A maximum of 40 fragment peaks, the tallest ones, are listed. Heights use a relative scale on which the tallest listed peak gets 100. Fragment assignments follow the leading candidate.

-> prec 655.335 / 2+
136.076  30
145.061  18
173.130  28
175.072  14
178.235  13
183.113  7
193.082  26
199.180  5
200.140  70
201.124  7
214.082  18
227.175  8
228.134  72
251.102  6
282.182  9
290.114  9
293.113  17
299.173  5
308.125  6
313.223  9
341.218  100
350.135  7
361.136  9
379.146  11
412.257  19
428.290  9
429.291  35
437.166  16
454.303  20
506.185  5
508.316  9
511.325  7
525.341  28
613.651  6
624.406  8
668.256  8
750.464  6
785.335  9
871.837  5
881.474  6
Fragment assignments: 193.08 is y2 | 379.15 is y4 | 785.34 is y8 | 228.13 is b2 | 341.22 is b3 | 454.30 is b4 | 525.34 is b5 | 624.41 is b6 | 175.07 is y2-H2O | 361.14 is y4-H2O | 668.26 is y7-H2O | 508.32 is b5-NH3 | 200.14 is a2 | 313.22 is a3 | 145.06 is internal GS | 199.18 is internal LL-CO | 227.18 is internal LL | 251.10 is internal SY | 290.11 is internal GSY-H2O | 293.11 is internal YE | 308.13 is internal GSY | 350.14 is internal YEG | 437.17 is internal GSYE | 136.08 is imm. Y
Best match: NLLLAVGSYEGSS (confident, 99%)
Modified residues: none | Formula: C57H92N14O21 | Calculated mass: 1308.6561 Da | Share of listed intensity explained: 73% | Backbone bonds with an ion: 7 of 12 | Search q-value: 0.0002 | Order not fixed by the main ion series: N1-L2, G7-Y9, E10-G11

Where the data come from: Species in the dataset: Spodoptera frugiperda and Trichoplusia ni. Conditions of this sample: strain: High Five; material: cells; extract: tryptic peptides, high pH reversed-phase prefractionated; method: MaxQuant Andromeda peak list, HCD FTMS. Digest: trypsin. Peaks come from MaxQuant's processed lists, in which most multiply charged fragments are given as 1+.